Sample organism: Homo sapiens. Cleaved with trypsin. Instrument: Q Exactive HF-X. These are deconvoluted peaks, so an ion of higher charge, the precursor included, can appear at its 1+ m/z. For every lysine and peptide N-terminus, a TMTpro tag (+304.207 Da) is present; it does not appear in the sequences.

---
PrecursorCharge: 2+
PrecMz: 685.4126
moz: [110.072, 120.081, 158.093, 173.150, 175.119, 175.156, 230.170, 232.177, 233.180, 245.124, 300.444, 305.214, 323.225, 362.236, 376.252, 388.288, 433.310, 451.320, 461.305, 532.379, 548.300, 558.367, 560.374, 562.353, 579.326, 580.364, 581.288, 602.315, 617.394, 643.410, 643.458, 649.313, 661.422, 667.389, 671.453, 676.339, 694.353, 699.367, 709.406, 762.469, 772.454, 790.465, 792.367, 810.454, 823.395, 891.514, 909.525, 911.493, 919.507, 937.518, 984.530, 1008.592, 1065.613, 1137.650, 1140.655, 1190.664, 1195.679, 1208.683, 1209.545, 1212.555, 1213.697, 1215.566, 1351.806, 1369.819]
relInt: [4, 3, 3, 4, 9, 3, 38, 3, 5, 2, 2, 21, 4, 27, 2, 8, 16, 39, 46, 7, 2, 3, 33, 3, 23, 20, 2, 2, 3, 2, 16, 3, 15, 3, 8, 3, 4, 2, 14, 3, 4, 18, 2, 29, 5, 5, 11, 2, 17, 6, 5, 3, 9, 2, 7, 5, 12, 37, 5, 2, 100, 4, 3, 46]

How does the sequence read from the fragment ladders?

The 2+ precursor at m/z 685.4126 corresponds to a neutral mass of 1368.811 Da.

Start at 19.018 (water plus a proton) and follow the y series from the C-terminus:
y1 451.320: +432.302 = K(+304.21)
y2 580.364: +129.044 = E
y3 709.406: +129.042 = E
y4 810.454: +101.048 = T
y5 909.525: +99.071 = V
y6 1008.592: +99.067 = V
Final y -> MH+: 361.23 = G with the terminal +304.21

The b ladder begins at 1.007 (a proton) and is read from the N-terminus:
b1 362.236: +361.229 = G with the terminal +304.21
b2 461.305: +99.069 = V
b3 560.374: +99.069 = V
b4 661.422: +101.048 = T
b5 790.465: +129.043 = E
b6 919.507: +129.042 = E
What is left from the last b ion to MH+ less water: 432.30 = K(+304.21)

Record: peptide GVVTEEK, matched; mass 1368.811 Da, calculated.

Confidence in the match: 99%
Peaks accounted for: 305.214 whole tag | 362.236 b1 | 433.310 a2 | 451.320 y1 | 461.305 b2 | 532.379 a3 | 560.374 b3 | 562.353 y2-H2O | 580.364 y2 | 643.410 b4-H2O | 661.422 b4 | 709.406 y3 | 762.469 a5 | 772.454 b5-H2O | 790.465 b5 | 810.454 y4 | 891.514 y5-H2O | 909.525 y5 | 919.507 b6 | 1008.592 y6 | 1369.819 parent